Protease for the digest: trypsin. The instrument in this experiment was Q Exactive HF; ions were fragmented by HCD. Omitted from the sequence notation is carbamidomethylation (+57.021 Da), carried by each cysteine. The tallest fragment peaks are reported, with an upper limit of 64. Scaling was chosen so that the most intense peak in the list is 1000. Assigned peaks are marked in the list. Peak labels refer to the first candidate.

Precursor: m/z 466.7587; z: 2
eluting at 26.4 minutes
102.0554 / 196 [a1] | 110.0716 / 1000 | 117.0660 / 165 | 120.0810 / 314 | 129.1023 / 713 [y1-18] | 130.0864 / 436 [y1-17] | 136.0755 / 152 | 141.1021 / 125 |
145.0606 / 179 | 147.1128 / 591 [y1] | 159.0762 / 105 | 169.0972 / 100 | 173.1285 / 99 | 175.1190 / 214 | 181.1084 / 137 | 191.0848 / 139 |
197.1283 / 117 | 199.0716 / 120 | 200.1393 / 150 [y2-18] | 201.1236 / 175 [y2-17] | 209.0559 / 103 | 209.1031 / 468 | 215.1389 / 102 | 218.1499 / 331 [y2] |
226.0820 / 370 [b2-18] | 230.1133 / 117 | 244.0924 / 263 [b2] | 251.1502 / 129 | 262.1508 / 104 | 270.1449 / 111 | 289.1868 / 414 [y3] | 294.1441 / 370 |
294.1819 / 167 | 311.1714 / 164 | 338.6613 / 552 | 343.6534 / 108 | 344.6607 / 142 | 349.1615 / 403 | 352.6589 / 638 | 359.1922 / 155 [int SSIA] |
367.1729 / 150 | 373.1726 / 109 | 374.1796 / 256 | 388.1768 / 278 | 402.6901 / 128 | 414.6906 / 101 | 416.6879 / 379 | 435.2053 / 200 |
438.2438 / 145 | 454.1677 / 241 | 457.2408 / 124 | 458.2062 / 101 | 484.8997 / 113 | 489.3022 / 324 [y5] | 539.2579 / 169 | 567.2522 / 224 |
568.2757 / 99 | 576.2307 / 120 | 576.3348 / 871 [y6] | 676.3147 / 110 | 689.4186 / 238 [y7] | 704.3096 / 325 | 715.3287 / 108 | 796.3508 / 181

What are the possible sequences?
1. ENISSIAAK (confidence 90%)

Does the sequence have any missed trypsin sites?
No.

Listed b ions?
b2.